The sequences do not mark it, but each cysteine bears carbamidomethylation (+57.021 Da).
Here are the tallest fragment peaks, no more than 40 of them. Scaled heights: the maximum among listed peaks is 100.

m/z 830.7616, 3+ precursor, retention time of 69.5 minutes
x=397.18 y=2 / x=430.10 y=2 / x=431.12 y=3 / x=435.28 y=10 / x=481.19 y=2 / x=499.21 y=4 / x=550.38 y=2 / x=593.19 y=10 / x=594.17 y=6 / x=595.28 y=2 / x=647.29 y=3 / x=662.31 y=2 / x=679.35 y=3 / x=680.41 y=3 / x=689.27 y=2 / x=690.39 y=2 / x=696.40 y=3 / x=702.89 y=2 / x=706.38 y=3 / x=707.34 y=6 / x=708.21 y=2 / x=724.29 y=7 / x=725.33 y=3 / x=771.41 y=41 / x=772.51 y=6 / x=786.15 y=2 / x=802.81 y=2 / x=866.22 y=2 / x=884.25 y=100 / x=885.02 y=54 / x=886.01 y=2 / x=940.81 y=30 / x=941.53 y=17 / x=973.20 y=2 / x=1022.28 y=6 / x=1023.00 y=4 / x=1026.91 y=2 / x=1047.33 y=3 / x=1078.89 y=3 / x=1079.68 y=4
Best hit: EGFNYLPEPPSQIMQLITEKR
Conf.: 0.90
Not ruled out: -
Modifications: none; Chemical formula: C112H176N28O34S; Mass error: +0.2 ppm; Cleavages seen: 5 of 20; Protein: C2 domain-containing protein (TCDM_06709, V5BG00); Position in protein: 334-354; Protein's organism: Trypanosoma cruzi; Observed mass: 2489.263 Da; Residues the ladder does not order: E1-N4, P7-E8, P10-R21
What each peak is: [(431.12, "b(4)-NH3+"), (435.28, "y(7)-H2O++"), (593.19, "b(5)-H2O+"), (706.38, "b(6)-H2O+"), (707.34, "b(6)-NH3+"), (708.21, "b(6)-NH3+ M+1"), (724.29, "b(6)+"), (725.33, "b(6)+ M+1"), (771.41, "y(13)++"), (884.25, "y(15)++"), (940.81, "y(16)++"), (1022.28, "y(17)++"), (1047.33, "b(9)+")]

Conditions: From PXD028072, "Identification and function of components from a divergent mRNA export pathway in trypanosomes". This sample is of Trypanosoma cruzi Dm28c origin. Conditions of this sample: strain: Dm28c; genotype: wild type. Digest: trypsin. MS/MS acquired on LTQ Orbitrap XL ETD. Expect fragment mass errors of up to 0.5 m/z.